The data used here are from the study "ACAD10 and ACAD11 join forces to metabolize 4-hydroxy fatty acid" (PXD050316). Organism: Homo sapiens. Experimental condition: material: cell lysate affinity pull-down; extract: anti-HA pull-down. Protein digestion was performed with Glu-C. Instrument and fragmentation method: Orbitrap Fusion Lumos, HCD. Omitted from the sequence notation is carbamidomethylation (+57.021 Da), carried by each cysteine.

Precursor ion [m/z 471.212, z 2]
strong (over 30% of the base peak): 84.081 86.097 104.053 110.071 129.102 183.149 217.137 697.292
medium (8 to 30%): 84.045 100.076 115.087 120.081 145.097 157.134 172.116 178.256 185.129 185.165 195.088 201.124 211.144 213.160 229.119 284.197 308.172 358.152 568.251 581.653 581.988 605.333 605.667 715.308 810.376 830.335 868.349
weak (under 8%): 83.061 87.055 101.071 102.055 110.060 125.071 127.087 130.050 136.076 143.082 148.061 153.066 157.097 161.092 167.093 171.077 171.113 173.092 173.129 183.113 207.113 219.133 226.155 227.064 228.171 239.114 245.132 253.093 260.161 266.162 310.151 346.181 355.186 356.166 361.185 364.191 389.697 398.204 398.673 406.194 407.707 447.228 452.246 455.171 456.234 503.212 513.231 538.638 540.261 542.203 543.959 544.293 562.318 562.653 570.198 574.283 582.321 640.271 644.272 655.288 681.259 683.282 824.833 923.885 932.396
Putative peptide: MIGHYLGE + a sodium ion in place of a proton (+21.982 Da) (site open) (prob. 0.50)
Matched peaks:
mz,ion
227.064,y2+
503.212,y4+
640.271,y5+
697.292,y6+
810.376,y7+
245.132,b2+
217.137,a2+
308.172,int IGH
358.152,int GHY
86.097,L/I immonium
104.053,M immonium
110.071,H immonium
136.076,Y immonium